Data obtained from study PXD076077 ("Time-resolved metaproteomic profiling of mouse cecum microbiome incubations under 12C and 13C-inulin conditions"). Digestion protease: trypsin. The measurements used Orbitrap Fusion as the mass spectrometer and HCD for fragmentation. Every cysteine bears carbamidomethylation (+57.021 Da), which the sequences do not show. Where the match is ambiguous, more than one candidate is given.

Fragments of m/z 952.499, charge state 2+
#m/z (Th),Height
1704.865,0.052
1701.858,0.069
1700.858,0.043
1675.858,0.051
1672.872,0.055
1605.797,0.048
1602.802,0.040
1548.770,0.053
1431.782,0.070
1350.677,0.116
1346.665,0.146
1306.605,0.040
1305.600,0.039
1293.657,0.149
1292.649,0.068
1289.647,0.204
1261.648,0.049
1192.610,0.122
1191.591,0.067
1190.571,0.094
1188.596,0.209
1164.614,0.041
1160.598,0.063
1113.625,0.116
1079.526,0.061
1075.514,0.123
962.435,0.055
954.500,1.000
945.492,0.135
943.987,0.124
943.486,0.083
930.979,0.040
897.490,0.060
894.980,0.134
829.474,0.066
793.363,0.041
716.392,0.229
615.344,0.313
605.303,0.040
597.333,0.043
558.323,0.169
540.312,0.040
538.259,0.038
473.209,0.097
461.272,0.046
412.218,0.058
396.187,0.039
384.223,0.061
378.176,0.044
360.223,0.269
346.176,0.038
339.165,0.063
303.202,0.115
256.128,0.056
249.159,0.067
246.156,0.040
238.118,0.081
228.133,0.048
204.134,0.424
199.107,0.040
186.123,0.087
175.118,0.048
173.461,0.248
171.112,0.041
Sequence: DSNRPTGSFLLTGPTGVGK
Confidence: confident
PTMs: none | Theoretical neutral mass: 1902.9799 Da | Bond coverage: 11 of 18 | Neutral mass: 1902.983 Da
Peak identities:
* 204.134 = y2
* 615.344 = y7
* 360.223 = y4
* 716.392 = y8
* 1188.596 = b11
* 1289.647 = b12
* 558.323 = y6
* 1346.665 = b13
* 894.980 = y18^2
* 943.987 = parent-NH3^2
* 1075.514 = b10
* 303.202 = y3
* 473.209 = b4
* 186.123 = y2-H2O
* 943.486 = parent-H2O^2
* 238.118 = internal PTG-H2O
* 1431.782 = y15
* 1701.858 = b17 isotope
* 829.474 = y9
* 1160.598 = a11
* 412.218 = internal PTGVG
* 256.128 = internal PTG
* 962.435 = b9
* 1261.648 = a12
* 461.272 = y5
* 597.333 = y7-H2O
* 1700.858 = b17
* 171.112 = internal PT-CO
* 540.312 = y6-H2O
* 199.107 = internal PT
* 538.259 = b10^2